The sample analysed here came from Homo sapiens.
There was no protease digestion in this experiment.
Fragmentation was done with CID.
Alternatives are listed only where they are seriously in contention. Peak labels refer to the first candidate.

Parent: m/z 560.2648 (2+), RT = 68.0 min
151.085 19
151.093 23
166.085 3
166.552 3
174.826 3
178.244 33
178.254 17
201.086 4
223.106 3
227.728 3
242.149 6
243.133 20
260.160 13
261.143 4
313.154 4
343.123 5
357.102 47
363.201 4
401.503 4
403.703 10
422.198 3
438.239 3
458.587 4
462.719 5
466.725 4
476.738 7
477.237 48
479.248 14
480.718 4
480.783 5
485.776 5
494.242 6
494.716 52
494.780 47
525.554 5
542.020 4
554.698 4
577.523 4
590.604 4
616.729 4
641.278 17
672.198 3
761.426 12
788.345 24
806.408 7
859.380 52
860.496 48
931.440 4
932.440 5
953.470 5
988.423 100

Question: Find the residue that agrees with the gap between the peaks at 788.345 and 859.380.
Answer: The observed gap, 71.035, agrees with the residue mass of alanine (A), 71.037.

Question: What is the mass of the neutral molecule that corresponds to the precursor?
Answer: With 1.00728 as the proton mass, (m/z − 1.00728) × 2 = 1118.515 Da.

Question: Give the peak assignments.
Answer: y(2) +EL at 261.143, y(4) +FA at 479.248, b(3) +KYA at 363.201, b(4) +M at 494.242, b(5) +M[Oxidation] at 641.278, b(6) +F at 788.345, b(7) +A at 859.380, b(8) +E at 988.423, b(8)^2 at 494.716, y(2)-18 at 243.133

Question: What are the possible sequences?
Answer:
- KYAMM[Oxidation]FAEL (confidence 0.95)

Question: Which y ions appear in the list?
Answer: y2 and y4.

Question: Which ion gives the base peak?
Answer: The signal at m/z 988.423 is annotated b(8): the first 8 residues (KYAMMFAE), charge 1+.